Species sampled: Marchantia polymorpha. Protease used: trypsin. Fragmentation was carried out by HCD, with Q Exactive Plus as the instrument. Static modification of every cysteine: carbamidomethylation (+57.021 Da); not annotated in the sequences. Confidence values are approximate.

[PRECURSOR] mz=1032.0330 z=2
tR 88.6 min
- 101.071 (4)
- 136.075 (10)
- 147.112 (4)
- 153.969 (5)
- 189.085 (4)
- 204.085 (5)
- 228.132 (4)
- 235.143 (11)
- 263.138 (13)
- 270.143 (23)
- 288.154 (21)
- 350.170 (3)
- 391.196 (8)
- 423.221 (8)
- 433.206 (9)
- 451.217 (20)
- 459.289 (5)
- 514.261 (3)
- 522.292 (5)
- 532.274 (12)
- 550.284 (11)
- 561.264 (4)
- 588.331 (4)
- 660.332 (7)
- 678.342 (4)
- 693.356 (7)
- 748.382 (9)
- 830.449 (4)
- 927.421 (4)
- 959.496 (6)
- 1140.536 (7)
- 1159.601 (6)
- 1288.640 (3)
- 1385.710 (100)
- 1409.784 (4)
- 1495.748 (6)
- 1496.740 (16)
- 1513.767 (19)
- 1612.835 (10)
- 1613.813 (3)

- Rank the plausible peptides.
  TSVYVQPESLEELENVVK
Confidence: 0.99

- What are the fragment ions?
  y12 at 1385.71, b3-H2O at 270.14, b3 at 288.15, b4 at 451.22, y13 at 1513.77, y13-NH3 at 1496.74, VY internal at 263.14, b5-H2O at 532.27, VY-CO internal at 235.14, b5 at 550.28, y14 at 1612.84, Y immonium at 136.08, b4-H2O at 433.21, y13-H2O++ at 748.38, YVQ internal at 391.20, a4 at 423.22, b6-H2O at 660.33, y12++ at 693.36, y13-H2O at 1495.75, y8 at 959.50, y10 at 1159.60, a5 at 522.29, y4 at 459.29, y1 at 147.11, Q immonium at 101.07, b2 at 189.09, b6 at 678.34, y5 at 588.33, VQ internal at 228.13, y7 at 830.45, y11 at 1288.64, SVY internal at 350.17